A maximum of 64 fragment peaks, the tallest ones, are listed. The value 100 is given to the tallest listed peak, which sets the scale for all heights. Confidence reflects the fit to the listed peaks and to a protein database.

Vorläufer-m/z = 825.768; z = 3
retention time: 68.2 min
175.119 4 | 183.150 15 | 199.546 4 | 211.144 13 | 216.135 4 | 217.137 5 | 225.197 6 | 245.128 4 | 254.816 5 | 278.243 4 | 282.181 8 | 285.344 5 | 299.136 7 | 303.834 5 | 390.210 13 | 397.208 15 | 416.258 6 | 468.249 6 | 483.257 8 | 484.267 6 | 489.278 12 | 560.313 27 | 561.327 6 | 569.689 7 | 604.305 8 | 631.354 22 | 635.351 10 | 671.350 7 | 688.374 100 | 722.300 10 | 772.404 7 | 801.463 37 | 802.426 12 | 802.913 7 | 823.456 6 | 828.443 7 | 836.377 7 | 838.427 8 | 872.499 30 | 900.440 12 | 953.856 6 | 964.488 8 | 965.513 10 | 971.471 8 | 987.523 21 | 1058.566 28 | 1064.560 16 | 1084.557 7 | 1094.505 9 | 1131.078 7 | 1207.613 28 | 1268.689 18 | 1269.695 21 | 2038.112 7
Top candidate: SKEDFDKIMLPLADALGAAVGASR, probability 99%
Modifications: none
Elemental formula: C108H179N29O35S
Monoisotopic mass: 2474.2839 Da
Bond coverage: 13 of 23
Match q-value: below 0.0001
Precursor neutral mass: 2474.282 Da
Interpreted peaks:
175.119  y1
390.210  y4
489.278  y5
560.313  y6
631.354  y7
688.374  y8
801.463  y9
872.499  y10
987.523  y11
1058.566  y12
1268.689  y14
216.135  b2
722.300  b6
1207.613  b10
604.305  b10++
245.128  y2-NH3
671.350  y8-NH3
183.150  internal-LP-CO
211.144  internal-LP
282.181  internal-PLA
397.208  internal-PLAD
468.249  internal-PLADA
1269.695  y14 13C

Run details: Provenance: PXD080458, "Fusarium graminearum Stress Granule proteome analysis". Sampled organism(s): Fusarium graminearum. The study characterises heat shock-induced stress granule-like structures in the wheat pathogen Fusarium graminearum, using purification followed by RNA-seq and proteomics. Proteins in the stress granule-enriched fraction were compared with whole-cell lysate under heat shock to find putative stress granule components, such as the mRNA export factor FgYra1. Experimental condition: extract: stress granule-enriched fraction. Protein cleavage by trypsin. Instrument of acquisition: Q Exactive.